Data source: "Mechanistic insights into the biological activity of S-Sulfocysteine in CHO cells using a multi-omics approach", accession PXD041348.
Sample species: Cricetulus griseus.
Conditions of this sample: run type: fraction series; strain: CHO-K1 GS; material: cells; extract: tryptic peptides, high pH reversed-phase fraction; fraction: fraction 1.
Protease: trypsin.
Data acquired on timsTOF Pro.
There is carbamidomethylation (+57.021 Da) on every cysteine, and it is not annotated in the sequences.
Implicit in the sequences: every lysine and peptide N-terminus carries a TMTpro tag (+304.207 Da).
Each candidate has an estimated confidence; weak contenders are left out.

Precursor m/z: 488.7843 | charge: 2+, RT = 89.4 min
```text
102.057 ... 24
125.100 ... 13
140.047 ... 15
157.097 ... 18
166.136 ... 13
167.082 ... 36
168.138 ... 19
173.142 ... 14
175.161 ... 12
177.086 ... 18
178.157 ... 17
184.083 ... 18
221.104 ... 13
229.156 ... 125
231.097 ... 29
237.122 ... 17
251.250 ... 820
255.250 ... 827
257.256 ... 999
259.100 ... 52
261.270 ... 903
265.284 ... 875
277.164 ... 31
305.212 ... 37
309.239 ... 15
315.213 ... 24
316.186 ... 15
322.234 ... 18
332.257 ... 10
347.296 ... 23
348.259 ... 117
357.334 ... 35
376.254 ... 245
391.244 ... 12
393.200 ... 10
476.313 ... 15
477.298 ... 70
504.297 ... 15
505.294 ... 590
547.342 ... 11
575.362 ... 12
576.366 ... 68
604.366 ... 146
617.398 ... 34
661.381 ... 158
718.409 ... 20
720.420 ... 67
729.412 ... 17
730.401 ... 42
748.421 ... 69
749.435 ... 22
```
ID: AEVGSPL
How sure: almost certain
Also possible: nothing close
Modifications: only the fixed ones; Chemical formula: C37[13C]7H74N8[15N]2O14; Mass error: -2.2 ppm; Cleavages seen: 5 of 6; Stretches of unproven order: P6-L7
Marked peaks:
b2	505.294
b1	376.254
b3	604.366
y2	229.156
a1	348.259
a2	477.298
b5	748.421
a3	576.366
a5	720.420
E immonium	102.057
y3	316.186